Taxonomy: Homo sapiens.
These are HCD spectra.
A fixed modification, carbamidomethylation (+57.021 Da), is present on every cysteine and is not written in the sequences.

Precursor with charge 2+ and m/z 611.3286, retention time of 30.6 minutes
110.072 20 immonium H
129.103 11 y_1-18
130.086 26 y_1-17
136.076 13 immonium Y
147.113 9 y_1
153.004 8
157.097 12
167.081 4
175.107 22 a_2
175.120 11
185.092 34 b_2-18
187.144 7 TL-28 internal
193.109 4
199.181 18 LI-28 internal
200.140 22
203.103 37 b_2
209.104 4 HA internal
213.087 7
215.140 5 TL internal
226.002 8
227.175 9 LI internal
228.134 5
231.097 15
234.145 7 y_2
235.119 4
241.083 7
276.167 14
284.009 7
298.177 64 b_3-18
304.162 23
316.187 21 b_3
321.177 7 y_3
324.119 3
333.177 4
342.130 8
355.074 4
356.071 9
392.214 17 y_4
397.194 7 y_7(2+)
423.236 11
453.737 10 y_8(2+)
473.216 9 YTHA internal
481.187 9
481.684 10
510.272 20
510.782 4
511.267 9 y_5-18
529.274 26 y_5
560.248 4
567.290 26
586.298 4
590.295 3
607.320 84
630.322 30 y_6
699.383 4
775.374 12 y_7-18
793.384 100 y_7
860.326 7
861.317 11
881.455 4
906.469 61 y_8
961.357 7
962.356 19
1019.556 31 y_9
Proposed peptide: TTLIYTHASSK (confidence 0.99)
Modifications: none
Monoisotopic mass: 1220.6401 Da
Precursor error: +2.1 ppm
Intensity explained: 61%
Order not shown by the fragments: none